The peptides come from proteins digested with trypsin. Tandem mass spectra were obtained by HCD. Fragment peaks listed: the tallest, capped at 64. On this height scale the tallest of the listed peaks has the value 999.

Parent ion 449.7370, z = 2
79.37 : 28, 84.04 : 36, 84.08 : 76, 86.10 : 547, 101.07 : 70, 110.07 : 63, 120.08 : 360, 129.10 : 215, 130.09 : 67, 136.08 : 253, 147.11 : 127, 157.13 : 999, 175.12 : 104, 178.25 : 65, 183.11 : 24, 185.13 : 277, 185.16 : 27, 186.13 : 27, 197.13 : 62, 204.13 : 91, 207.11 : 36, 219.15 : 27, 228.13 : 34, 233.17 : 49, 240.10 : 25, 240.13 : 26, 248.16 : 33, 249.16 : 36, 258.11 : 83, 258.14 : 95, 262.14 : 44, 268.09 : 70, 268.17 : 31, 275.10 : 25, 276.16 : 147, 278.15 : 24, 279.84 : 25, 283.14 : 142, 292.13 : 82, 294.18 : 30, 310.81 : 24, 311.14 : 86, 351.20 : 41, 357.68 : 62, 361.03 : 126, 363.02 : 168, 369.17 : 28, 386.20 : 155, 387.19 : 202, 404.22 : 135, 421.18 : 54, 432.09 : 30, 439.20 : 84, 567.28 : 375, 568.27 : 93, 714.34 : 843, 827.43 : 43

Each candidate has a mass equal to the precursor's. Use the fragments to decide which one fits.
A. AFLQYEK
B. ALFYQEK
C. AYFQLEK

Option B.

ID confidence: 99%
Annotated peaks: 157.13 a2, 714.34 y5, 86.10 imm L/I, 567.28 y4, 120.08 imm F, 185.13 b2, 136.08 imm Y, 129.10 y1-H2O, 387.19 y3-NH3, 386.20 y3-H2O, 276.16 y2, 283.14 int FY-CO, 404.22 y3, 147.11 y1, 258.14 y2-H2O, 311.14 int FY, 439.20 int FYQ, 258.11 int QE, 292.13 int YQ, 84.08 imm K-NH3, 101.07 imm Q, 130.09 y1-NH3, 357.68 y5²⁺, 827.43 y6, 84.04 imm E-H2O, 240.10 int QE-H2O